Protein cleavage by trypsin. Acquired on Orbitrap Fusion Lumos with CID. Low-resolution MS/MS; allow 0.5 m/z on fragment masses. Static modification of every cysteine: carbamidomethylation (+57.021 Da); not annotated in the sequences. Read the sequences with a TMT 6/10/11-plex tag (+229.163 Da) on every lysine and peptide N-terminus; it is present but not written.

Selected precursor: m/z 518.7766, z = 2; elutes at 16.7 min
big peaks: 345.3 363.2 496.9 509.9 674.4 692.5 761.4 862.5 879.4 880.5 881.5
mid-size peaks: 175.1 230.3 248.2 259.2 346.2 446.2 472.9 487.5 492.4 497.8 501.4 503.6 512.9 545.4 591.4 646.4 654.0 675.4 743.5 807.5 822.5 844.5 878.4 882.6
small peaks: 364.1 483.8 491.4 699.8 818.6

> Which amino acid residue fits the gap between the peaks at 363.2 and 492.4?
Delta = 129.2; match: glutamate (E) (residue mass 129.0).

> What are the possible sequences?
* DTVESTR - confident, 99%

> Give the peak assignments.
674.4: b4, 509.9: precursor-H2O++, 363.2: y3, 692.5: y6, 345.3: b1, 761.4: b5, 862.5: b6, 545.4: b3, 844.5: b6-H2O, 175.1: y1, 446.2: b2, 492.4: y4, 591.4: y5, 646.4: a4, 743.5: b5-H2O, 259.2: y2-NH3, 364.1: y3 isotope